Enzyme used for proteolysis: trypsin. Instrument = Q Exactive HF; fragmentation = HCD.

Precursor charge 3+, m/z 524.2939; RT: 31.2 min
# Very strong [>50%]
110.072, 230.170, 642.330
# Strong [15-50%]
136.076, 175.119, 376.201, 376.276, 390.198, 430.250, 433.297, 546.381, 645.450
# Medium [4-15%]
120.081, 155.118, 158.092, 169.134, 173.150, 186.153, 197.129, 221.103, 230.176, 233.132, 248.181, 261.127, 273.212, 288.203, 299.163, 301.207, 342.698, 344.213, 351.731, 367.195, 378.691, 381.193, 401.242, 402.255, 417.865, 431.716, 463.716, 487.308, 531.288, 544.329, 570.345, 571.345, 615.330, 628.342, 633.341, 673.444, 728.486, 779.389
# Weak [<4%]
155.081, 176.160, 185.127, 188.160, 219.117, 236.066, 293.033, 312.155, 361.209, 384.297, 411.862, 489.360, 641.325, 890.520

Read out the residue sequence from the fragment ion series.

The neutral mass is 1569.860 Da for the 3+ precursor at m/z 524.2939.

The y ladder begins at 19.018 (water plus a proton) and is read from the C-terminus:
y1 376.276: +357.258 = K(+229.16)
y2 433.297: +57.021 = G
y3 546.381: +113.084 = L/I
y4 645.450: +99.069 = V
Taking the last y ion from MH+ leaves 925.42 = a stretch that the mass alone does not identify

b ladder as read from the N-terminus, with a proton (1.007) as the base:
b1 301.207: +300.200 = A with the terminal +229.16
b2 430.250: +129.043 = E
b4 642.330: +212.080 = a gap (could be D + P, in either order)
b5 779.389: +137.059 = H

Given the precursor mass, the b ion at 779.389 and the y ion at 645.450 break bonds that are 147.04 apart: M(+15.99)

Result: [+229.1629]-AE[212.080 Da]HM[+15.9949]VLGK[+229.1629], incomplete where a mass is shown. L is written for L/I.

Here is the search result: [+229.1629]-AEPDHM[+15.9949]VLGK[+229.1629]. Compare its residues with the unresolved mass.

Gap 212.080 -> PD (212.080)
Its calculated mass is 1569.859 Da, and the precursor gives 1569.860.

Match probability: 99%
Peak annotations: 110.072 [immonium H]; 642.330 [b4]; 230.170 [cleaved tag]; 390.198 [b5^2+]; 546.381 [y3]; 433.297 [y2]; 430.250 [b2]; 376.276 [y1]; 645.450 [y4]; 728.486 [y5-64]; 273.212 [a1]; 381.193 [b5-18^2+]; 402.255 [a2]; 301.207 [b1]; 463.716 [b6^2+]; 779.389 [b5]